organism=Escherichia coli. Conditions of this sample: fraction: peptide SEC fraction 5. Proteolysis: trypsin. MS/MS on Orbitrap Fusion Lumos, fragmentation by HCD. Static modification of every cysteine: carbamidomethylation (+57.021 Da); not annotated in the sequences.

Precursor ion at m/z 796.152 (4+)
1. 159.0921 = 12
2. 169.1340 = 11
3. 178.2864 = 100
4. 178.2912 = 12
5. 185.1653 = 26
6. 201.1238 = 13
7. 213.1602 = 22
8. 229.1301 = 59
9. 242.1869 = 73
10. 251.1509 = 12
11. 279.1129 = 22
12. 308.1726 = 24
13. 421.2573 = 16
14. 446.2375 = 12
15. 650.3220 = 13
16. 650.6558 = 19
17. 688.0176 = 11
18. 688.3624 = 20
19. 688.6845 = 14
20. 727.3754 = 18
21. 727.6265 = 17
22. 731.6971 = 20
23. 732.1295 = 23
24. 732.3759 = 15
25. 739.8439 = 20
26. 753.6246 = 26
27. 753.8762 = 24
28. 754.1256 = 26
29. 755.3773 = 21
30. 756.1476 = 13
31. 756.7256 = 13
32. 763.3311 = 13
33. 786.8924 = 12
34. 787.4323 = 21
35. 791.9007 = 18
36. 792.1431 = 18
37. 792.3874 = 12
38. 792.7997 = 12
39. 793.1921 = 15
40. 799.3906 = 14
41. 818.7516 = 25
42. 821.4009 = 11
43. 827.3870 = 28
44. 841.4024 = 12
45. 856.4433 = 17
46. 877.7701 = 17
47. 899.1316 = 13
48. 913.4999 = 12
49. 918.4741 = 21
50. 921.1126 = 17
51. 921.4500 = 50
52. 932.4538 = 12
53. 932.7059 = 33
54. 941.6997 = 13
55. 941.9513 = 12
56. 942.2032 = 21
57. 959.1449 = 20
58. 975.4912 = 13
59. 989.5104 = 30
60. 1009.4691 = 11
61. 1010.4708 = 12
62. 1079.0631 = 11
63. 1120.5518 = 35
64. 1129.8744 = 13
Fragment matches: 446.2375 y4 | 688.3624 y6 | 787.4323 y7 | 918.4741 y8 | 989.5104 y9 | 1120.5518 y10 | 921.1126 y26^3 | 753.6246 y28^4 | 308.1726 b3 | 421.2573 b4 | 650.3220 b19^3 | 688.0176 b20^3 | 731.6971 b21^3 | 755.3773 b22^3 | 791.9007 precursor-NH3^4 | 650.6558 b19^3 13C | 753.8762 y28^4 13C | 754.1256 y28^4 13C2 | 921.4500 y26^3 13C
Putative IDs:
- AVHIMGLLSAGGVHSHEDHIMAMVELAAER (highly likely, 90%)
Chemical formula: C136H221N41O41S3
Bonds covered: 10 of 29
Protein: 2,3-bisphosphoglycerate-independent phosphoglycerate mutase (gpmI, Q8XDE9)
Position in protein: 112-141
Species: Escherichia coli
Residues the ladder does not order: A1-V2, M5-H19, E25-L26, A27-R30